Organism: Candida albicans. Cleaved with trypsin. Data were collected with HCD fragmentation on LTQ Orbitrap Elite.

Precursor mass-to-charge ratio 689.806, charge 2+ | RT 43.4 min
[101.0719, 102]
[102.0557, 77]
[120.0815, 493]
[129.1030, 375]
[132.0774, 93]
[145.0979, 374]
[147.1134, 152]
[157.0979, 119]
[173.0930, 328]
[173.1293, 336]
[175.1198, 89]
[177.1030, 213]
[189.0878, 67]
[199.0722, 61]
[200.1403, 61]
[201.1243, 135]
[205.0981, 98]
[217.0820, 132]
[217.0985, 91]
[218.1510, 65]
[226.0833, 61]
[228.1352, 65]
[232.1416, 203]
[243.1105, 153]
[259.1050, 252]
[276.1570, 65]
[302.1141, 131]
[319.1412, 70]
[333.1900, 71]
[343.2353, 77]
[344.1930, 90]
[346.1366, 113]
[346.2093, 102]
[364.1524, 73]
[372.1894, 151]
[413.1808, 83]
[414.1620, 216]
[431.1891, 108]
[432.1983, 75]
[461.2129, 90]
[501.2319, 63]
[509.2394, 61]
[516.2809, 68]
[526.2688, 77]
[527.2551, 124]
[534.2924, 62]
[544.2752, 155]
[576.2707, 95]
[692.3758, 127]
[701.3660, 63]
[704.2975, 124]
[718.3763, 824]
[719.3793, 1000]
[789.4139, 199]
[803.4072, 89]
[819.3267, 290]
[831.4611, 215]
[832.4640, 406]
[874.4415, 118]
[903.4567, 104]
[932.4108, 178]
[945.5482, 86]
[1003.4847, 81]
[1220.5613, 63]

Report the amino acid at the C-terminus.
Arginine, i.e. R.

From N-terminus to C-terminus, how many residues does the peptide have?
The peptide is 12 residues long.

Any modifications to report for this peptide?
No modifications to list.

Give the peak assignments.
175.12 = y1, 232.14 = y2, 461.21 = y4, 704.30 = y6, 819.33 = y7, 932.41 = y8, 205.10 = b2, 319.14 = b3, 302.11 = b3-NH3, 177.10 = a2, 101.07 = imm Q, 120.08 = imm F

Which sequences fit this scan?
{"GFNQLDQDNDGR": "99%"}
Another precursor seems to contribute: GVSEEANLNETGR, 2+, precursor 688.33. Ions: 157.10 = b2, 333.19 = y3, 803.41 = y7, 874.44 = y8, 1003.48 = y9